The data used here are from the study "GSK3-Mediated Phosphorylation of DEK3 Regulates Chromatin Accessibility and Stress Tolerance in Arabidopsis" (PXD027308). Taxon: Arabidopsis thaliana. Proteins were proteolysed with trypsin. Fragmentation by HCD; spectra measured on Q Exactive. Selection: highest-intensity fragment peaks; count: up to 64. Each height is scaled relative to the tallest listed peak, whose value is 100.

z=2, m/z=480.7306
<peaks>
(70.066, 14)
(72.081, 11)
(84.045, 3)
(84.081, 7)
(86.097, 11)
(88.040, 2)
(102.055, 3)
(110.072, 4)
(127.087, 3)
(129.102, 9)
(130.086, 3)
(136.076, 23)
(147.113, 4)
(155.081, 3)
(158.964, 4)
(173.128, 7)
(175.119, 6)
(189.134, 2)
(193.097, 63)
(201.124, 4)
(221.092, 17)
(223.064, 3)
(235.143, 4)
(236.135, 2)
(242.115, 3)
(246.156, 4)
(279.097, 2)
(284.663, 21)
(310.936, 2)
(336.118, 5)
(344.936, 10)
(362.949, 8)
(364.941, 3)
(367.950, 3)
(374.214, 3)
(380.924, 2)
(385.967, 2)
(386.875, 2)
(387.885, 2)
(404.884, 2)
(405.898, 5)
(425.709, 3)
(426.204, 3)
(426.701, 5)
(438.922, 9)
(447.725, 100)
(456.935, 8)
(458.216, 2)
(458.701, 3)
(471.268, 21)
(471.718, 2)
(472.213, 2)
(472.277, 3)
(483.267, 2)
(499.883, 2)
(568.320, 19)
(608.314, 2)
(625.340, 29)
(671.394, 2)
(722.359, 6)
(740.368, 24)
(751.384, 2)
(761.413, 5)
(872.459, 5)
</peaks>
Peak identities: {"70.066": "imm. P", "84.045": "imm. Q-NH3", "88.040": "imm. D", "127.087": "internal-GP-CO", "136.076": "imm. Y", "155.081": "internal-GP", "189.134": "y1", "193.097": "a2", "221.092": "b2", "236.135": "y4++", "246.156": "y2", "279.097": "internal-YD", "284.663": "y5++", "336.118": "b3", "374.214": "y3", "471.268": "y4", "472.213": "precursor-NH3++", "568.320": "y5", "608.314": "y6-NH3", "625.340": "y6", "722.359": "y7-H2O", "740.368": "y7"}
ID: GYDGPPQGR(+14.02), 0.85
Molecular formula: C41H61N13O14 | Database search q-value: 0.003